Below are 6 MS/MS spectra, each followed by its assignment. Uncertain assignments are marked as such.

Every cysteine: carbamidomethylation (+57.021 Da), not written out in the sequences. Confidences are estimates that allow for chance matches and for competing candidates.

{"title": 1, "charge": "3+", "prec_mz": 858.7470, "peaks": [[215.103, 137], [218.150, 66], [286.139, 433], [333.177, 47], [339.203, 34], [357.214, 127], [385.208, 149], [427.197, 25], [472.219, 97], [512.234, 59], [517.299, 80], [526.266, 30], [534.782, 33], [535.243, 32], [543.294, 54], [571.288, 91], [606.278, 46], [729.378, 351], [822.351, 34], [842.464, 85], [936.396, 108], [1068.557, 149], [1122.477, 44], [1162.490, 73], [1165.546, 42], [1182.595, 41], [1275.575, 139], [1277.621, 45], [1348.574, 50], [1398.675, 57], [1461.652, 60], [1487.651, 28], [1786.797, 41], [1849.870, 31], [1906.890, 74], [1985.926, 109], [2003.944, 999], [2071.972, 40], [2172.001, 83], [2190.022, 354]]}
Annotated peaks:
* 218.150 = y2 +AK
* 333.177 = y3 +D
* 517.299 = y5 +AL
* 729.378 = y7 +PD
* 842.464 = y8 +L
* 1068.557 = y10 +PE
* 534.782 = y10++
* 1182.595 = y11 +N
* 1398.675 = y13 +SE
* 1849.870 = y17
* 1906.890 = y18 +G
* 2003.944 = y19 +P
* 2190.022 = y20 +W
* 215.103 = b2 +VD
* 286.139 = b3 +A
* 385.208 = b4 +V
* 571.288 = b5 +W
* 526.266 = y10-NH3++
* 1985.926 = y19-H2O
* 2172.001 = y20-H2O
* 357.214 = a4
* 543.294 = a5
* 472.219 = internal-DAVW
* 512.234 = internal-PDALD
* 535.243 = internal-PGWGH
* 606.278 = internal-PGWGHA
Assignment: VDAVWPGWGHASENPELPDALDAK (99%)

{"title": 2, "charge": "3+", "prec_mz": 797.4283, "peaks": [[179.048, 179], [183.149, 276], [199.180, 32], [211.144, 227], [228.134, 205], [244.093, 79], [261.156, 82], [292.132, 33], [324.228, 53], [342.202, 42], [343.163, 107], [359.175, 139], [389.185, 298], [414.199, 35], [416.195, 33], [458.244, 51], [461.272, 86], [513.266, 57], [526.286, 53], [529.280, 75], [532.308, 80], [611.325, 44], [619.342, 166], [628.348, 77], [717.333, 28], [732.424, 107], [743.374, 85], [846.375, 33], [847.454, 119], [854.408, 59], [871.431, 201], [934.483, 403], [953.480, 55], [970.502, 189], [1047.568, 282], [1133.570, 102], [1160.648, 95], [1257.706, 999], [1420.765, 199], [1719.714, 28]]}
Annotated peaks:
* 261.156 = y2 +NK
* 461.272 = y4 +SL
* 532.308 = y5 +A
* 619.342 = y6 +S
* 732.424 = y7 +L
* 847.454 = y8 +D
* 934.483 = y9 +S
* 1047.568 = y10 +L
* 1160.648 = y11 +L
* 1257.706 = y12 +P
* 1420.765 = y13 +Y
* 228.134 = b2 +LN
* 359.175 = b3 +M
* 458.244 = b4 +V
* 529.280 = b5 +A
* 628.348 = b6 +V
* 743.374 = b7 +D
* 871.431 = b8 +Q
* 970.502 = b9 +V
* 1133.570 = b10 +Y
* 611.325 = b6-NH3
* 854.408 = b8-NH3
* 953.480 = b9-NH3
* 183.149 = internal-PL-CO
* 211.144 = internal-PL
* 244.093 = internal-DQ
* 324.228 = internal-PLL
* 343.163 = internal-VDQ
* 414.199 = internal-AVDQ
* 416.195 = internal-NMVA
* 526.286 = internal-PLLSD
Assignment: LNMVAVDQVYPLLSDLSASLNK (99%)

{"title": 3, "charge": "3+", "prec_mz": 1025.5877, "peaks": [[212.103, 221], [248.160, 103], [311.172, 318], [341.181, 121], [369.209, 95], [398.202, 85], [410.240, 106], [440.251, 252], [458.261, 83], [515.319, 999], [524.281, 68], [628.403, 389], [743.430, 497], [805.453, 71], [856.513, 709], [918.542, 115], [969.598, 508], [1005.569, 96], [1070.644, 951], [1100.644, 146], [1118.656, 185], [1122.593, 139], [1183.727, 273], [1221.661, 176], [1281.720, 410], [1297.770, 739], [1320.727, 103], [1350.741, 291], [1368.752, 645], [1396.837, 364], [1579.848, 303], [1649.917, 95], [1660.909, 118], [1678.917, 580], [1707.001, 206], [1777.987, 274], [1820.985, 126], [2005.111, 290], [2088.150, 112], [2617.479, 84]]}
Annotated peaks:
* 248.160 = y2 +TK
* 515.319 = y5 +PGL
* 628.403 = y6 +L
* 743.430 = y7 +D
* 856.513 = y8 +I
* 969.598 = y9 +L
* 1070.644 = y10 +T
* 1183.727 = y11 +L
* 1297.770 = y12 +N
* 1396.837 = y13 +V
* 1707.001 = y16 +PNV
* 2617.479 = y24
* 458.261 = b5
* 805.453 = b8 +PIH
* 918.542 = b9 +L
* 1005.569 = b10 +S
* 1118.656 = b11 +I
* 1281.720 = b12 +Y
* 1368.752 = b13 +S
* 1579.848 = b15 +PN
* 1678.917 = b16 +V
* 1777.987 = b17 +V
* 2005.111 = b19 +NL
* 341.181 = b4-H2O
* 440.251 = b5-H2O
* 1100.644 = b11-H2O
* 1350.741 = b13-H2O
* 1660.909 = b16-H2O
* 2088.150 = b20-H2O
* 1320.727 = b25-NH3++
* 212.103 = internal-PN
* 311.172 = internal-PNV
* 398.202 = internal-SPNV
* 410.240 = internal-PNVV
* 524.281 = internal-PNVVN
Assignment: AISSVPIHLSIYSPNVVNLTLIDLPGLTK (99%)

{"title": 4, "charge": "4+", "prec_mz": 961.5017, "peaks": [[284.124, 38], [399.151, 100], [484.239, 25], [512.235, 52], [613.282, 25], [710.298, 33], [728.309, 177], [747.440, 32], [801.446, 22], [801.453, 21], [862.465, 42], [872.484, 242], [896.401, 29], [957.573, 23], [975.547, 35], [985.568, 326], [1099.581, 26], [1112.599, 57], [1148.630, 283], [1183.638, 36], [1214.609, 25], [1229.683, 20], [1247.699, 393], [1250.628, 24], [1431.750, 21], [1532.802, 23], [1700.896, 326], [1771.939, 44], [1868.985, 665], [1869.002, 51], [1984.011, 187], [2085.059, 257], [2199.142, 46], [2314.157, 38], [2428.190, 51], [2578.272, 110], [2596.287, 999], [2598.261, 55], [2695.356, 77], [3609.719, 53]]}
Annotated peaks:
* 747.440 = y7
* 862.465 = y8 +D
* 975.547 = y9 +L
* 1112.599 = y10 +H
* 1183.638 = y11 +A
* 1431.750 = y13 +TF
* 1532.802 = y14 +T
* 1700.896 = y16 +PA
* 1771.939 = y17 +A
* 1868.985 = y18 +P
* 1984.011 = y19 +D
* 2085.059 = y20 +T
* 1099.581 = y21++ +L
* 2428.190 = y23 +DD
* 1214.609 = y23++
* 2596.287 = y25 +PA
* 2695.356 = y26 +V
* 801.446 = b8
* 872.484 = b9 +A
* 985.568 = b10 +I
* 1148.630 = b11 +Y
* 1247.699 = b12 +V
* 2578.272 = y25-H2O
* 1229.683 = b12-H2O
* 957.573 = a10
* 284.124 = internal-PAD
* 399.151 = internal-PADD
* 512.235 = internal-PADDL
* 613.282 = internal-PADDLT
Assignment: KGSITSVQAIYVPADDLTDPAPATTFAHLDATTVLSR (99%)

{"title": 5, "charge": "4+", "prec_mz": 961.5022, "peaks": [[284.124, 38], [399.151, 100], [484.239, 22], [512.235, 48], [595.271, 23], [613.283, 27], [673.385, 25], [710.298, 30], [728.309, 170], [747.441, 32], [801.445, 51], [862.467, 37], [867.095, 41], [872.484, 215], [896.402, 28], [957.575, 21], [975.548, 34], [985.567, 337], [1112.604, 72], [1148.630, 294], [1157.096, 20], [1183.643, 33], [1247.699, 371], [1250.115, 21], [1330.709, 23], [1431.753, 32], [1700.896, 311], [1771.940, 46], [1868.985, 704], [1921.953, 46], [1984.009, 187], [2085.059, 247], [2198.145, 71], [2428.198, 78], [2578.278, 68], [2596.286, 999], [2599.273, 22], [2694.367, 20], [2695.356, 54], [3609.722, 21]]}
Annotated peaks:
* 747.441 = y7
* 862.467 = y8 +D
* 975.548 = y9 +L
* 1112.604 = y10 +H
* 1183.643 = y11 +A
* 1330.709 = y12 +F
* 1431.753 = y13 +T
* 1700.896 = y16 +PAT
* 1771.940 = y17 +A
* 1868.985 = y18 +P
* 1984.009 = y19 +D
* 2085.059 = y20 +T
* 2198.145 = y21 +L
* 1157.096 = y22++ +D
* 2428.198 = y23 +D
* 1250.115 = y24++ +A
* 2596.286 = y25 +P
* 2695.356 = y26 +V
* 673.385 = b7
* 801.445 = b8 +Q
* 872.484 = b9 +A
* 985.567 = b10 +I
* 1148.630 = b11 +Y
* 1247.699 = b12 +V
* 2578.278 = y25-H2O
* 957.575 = a10
* 284.124 = internal-PAD
* 399.151 = internal-PADD
* 512.235 = internal-PADDL
* 613.283 = internal-PADDLT
Assignment: KGSITSVQAIYVPADDLTDPAPATTFAHLDATTVLSR (99%)

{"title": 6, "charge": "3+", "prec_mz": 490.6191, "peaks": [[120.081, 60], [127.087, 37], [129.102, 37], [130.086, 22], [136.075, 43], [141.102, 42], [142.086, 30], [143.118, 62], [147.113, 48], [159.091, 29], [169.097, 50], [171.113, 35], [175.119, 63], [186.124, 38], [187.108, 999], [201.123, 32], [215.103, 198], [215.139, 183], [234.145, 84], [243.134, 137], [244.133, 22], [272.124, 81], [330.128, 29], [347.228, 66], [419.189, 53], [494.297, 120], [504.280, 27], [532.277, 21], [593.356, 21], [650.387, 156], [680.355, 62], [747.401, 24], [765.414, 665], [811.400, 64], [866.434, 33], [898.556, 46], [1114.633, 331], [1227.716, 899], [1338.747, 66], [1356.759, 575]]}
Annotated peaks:
* 175.119 = y1 +R
* 898.556 = y7
* 1114.633 = y9 +SE
* 1227.716 = y10 +I
* 1356.759 = y11 +E
* 243.134 = b2 +IE
* 1338.747 = y11-H2O
* 215.139 = a2
* 201.123 = internal-IS
Assignment: IEISELNRVIQR (55%); else none of these (45%)

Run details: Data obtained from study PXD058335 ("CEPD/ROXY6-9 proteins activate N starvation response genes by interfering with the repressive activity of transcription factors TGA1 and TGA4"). This one is from Arabidopsis thaliana. Proteins were cut into peptides with trypsin. MS/MS acquired on Q Exactive HF. Note that fragments of known charge are reported as if singly charged.